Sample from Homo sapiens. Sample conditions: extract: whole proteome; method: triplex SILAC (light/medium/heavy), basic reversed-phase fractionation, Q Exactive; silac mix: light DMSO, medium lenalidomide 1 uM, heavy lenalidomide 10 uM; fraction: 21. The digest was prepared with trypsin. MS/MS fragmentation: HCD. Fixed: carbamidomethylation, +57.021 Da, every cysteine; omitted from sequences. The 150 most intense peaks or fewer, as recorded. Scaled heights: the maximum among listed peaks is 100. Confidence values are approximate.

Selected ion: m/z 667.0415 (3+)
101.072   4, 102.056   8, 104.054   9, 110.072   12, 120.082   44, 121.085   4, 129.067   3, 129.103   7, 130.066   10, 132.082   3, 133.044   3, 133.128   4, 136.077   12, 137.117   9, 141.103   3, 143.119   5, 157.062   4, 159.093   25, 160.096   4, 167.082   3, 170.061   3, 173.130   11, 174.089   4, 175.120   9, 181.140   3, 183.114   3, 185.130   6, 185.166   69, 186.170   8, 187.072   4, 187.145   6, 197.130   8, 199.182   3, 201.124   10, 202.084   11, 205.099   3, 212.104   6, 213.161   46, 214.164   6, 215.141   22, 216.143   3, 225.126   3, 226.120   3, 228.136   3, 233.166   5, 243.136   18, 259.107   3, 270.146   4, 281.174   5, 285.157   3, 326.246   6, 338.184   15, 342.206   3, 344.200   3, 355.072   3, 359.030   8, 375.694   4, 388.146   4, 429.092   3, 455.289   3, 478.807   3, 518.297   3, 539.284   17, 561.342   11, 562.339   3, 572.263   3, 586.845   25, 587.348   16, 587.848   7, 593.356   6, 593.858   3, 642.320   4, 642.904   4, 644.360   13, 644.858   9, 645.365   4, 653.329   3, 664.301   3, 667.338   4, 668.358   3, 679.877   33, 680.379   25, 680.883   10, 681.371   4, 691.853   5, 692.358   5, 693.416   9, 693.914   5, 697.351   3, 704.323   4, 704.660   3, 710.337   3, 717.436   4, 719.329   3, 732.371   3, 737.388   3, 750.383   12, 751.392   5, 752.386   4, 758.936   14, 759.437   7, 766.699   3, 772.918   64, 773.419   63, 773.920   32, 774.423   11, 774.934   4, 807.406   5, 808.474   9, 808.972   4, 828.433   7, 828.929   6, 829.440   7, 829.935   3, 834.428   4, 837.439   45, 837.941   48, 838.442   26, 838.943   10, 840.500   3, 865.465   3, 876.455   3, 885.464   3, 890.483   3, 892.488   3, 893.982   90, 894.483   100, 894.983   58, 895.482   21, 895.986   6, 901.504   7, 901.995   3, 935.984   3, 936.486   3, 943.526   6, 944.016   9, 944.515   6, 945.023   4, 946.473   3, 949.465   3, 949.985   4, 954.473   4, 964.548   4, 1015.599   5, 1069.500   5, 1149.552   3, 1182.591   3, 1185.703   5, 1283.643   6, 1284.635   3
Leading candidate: LVLEWADSEVTLQALRR - secure
Modifications: none | Theoretical neutral mass: 1998.0898 Da | Mass error: +6.4 ppm | Stretches of unproven order: L1-V2, S8-E9, V10-R16
Peak annotations: imm(Q) 101.072; imm(E) 102.056; imm(W) 159.093; imm(W) M+1 160.096; int(VT-CO) 173.130; y1 175.120; int(VT-H2O) 183.114; int(AL) 185.130; a2 185.166; a2 M+1 186.170; int(AD) 187.072; int(TL-CO) 187.145; int(TL-H2O) 197.130; int(VT) 201.124; b2 213.161; b2 M+1 214.164; int(TL) 215.141; int(TL) M+1 216.143; int(LE-H2O) 225.126; int(LE) 243.136; b3 326.246; int(VLE) 342.206; b4 455.289; y8 2+ 478.807; y10 2+ 586.845; y10 2+ M+1 587.348; y10 2+ M+2 587.848; y11 2+ 644.360; y11 2+ M+1 644.858; y11 2+ M+2 645.365; y12 2+ 679.877; y12 2+ M+1 680.379; y12 2+ M+2 680.883; y13 2+ 772.918; y13 2+ M+1 773.419; y13 2+ M+2 773.920; y13 2+ M+3 774.423; y14-H2O 2+ 828.433; y14-H2O 2+ M+1 828.929; y14 2+ 837.439; y14 2+ M+1 837.941; y14 2+ M+2 838.442; y14 2+ M+3 838.943; y15-NH3 2+ 885.464; y15 2+ 893.982; y15 2+ M+1 894.483; y15 2+ M+2 894.983; y15 2+ M+3 895.482
Probably mixed in: MGFGNLVTLDFPKEDYR, charge 3, m/z 668.00; its peaks: y2 338.184; y6 807.406; y7 954.473; y8 1069.500; y9 1182.591; y10 1283.643